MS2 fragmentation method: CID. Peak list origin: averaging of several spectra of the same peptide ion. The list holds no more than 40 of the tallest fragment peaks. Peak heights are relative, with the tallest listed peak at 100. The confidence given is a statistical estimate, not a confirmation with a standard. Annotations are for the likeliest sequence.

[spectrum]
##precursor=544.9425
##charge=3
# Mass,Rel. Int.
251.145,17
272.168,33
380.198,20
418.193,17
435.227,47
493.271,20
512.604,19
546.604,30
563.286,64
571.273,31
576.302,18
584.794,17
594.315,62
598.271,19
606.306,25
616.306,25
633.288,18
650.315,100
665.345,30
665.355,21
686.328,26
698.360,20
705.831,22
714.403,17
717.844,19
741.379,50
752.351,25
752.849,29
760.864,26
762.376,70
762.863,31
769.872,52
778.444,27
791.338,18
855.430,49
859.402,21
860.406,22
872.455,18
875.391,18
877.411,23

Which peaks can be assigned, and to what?
251.145 -> int. IH, 272.168 -> y2, 435.227 -> y3, 493.271 -> b4, 563.286 -> y4, 576.302 -> b5-H2O, 594.315 -> b5, 633.288 -> y5-NH3, 650.315 -> y5, 741.379 -> b6, 855.430 -> b7, 875.391 -> y7-NH3

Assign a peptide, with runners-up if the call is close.
IEIHTFNQSQYPR 0.99

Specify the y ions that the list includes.
y2, y3, y4 and y5.